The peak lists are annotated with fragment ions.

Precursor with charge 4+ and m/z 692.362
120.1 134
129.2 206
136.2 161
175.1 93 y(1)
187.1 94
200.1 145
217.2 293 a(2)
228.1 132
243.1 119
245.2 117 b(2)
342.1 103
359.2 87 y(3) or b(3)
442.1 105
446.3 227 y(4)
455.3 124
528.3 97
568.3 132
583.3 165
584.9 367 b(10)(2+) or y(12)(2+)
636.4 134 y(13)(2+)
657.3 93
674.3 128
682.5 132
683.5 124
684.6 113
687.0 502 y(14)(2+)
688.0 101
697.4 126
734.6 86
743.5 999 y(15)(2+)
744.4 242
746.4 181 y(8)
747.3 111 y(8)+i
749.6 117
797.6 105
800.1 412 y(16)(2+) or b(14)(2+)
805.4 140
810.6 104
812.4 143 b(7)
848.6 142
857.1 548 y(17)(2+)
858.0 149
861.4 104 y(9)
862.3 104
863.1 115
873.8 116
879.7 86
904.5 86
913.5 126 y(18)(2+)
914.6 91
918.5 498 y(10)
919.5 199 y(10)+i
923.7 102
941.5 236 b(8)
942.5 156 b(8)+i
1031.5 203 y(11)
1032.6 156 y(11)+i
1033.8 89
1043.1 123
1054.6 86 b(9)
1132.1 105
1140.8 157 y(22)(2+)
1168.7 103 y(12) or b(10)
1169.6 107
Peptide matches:
1. MLNKPVEELNIITCHLGN[+0.9840]GGSVSAIR (85%)
Observed mass: 2765.419 Da

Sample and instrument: The digestion used trypsin. Spectra were recorded on Orbitrap Fusion using HCD fragmentation. Expect fragment mass errors of up to 0.5 m/z.